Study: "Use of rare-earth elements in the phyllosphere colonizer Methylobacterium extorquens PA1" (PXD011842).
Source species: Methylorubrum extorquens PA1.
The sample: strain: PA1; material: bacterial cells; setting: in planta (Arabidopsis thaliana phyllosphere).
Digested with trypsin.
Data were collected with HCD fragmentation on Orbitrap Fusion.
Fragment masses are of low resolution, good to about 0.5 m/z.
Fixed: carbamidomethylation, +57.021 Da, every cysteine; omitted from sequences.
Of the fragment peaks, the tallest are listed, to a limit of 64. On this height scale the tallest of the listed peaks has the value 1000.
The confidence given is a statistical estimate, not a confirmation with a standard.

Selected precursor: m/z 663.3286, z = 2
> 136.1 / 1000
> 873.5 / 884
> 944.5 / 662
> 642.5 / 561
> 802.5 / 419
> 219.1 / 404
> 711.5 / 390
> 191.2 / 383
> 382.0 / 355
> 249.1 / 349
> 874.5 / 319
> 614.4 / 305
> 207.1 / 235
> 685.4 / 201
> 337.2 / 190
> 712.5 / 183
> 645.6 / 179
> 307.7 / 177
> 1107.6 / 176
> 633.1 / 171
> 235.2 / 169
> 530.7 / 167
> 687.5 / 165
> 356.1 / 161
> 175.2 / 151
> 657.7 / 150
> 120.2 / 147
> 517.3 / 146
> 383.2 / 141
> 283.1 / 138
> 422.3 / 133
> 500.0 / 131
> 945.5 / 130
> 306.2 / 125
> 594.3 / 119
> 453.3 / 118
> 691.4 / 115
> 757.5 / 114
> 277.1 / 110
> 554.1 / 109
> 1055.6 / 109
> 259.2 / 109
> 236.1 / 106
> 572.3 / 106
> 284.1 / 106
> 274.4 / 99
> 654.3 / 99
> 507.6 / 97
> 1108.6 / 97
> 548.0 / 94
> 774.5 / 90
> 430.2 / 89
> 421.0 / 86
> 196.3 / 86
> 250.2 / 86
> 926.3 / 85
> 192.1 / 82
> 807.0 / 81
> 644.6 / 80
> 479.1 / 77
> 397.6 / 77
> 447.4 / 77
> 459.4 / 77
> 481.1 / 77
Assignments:
y1 175.2
y2 274.4
y4 459.4
y5 572.3
y6 687.5
y7 802.5
y8 873.5
y9 944.5
y10 1107.6
b2 219.1
b3 382.0
b4 453.3
a2 191.2
parent-H2O^2 654.3
imm F 120.2
imm Y 136.1
y8 M+1 874.5
y9 M+1 945.5
y10 M+1 1108.6
Assignment: AFYAADDINAVR
Confidence in the match: secure, 99%
Mods: none; Molecular formula: C59H88N16O19; Calculated mass: 1324.6412 Da; Precursor mass error: +1.1 ppm; Bonds covered: 9 of 11; Measured neutral mass: 1324.643 Da; Residues the ladder does not order: A1-F2, N9-A10